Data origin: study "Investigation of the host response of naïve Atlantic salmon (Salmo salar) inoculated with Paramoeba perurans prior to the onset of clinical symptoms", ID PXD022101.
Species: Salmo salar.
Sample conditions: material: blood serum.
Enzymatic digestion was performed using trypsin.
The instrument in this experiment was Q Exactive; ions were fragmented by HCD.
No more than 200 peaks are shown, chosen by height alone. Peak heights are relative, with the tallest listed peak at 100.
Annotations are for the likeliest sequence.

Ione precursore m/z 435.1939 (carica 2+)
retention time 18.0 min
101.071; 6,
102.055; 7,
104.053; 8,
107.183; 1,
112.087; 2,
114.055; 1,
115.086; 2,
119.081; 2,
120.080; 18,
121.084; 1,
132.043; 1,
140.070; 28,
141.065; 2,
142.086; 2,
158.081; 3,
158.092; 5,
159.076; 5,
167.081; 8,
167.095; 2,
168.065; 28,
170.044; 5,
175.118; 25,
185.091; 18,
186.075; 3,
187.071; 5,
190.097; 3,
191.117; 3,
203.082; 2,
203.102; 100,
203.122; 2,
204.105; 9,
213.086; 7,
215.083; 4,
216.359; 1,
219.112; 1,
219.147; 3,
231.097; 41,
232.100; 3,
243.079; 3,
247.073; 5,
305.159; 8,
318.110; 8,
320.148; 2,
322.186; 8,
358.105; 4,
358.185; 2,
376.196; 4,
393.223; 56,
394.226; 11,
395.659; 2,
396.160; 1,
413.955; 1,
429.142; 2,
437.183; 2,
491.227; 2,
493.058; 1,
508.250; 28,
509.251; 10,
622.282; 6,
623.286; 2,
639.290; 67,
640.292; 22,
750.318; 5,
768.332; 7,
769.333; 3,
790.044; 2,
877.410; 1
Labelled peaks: [(102.06, "immonium E"), (104.05, "immonium M"), (112.09, "immonium R-NH3"), (120.08, "immonium F"), (121.08, "immonium F isotope"), (158.09, "y1-NH3"), (159.08, "int(DA-CO)"), (175.12, "y1"), (187.07, "int(DA)"), (191.12, "int(AF-CO)"), (203.10, "a2"), (204.11, "a2 isotope"), (213.09, "b2-H2O"), (219.11, "int(AF)"), (231.10, "b2"), (232.10, "b2 isotope"), (247.07, "int(MD)"), (305.16, "y2-NH3"), (318.11, "int(MDA)"), (320.15, "y5²⁺"), (322.19, "y2"), (376.20, "y3-NH3"), (393.22, "y3"), (394.23, "y3 isotope"), (491.23, "y4-NH3"), (508.25, "y4"), (509.25, "y4 isotope"), (639.29, "y5"), (640.29, "y5 isotope"), (750.32, "y6-H2O"), (768.33, "y6"), (769.33, "y6 isotope")]
Assignment: TEMDAFR - 99%
Monoisotopic mass: 868.3749 Da
Bonds covered: 6 of 6
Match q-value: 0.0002
Observed mass: 868.373 Da
Order not shown by the fragments: none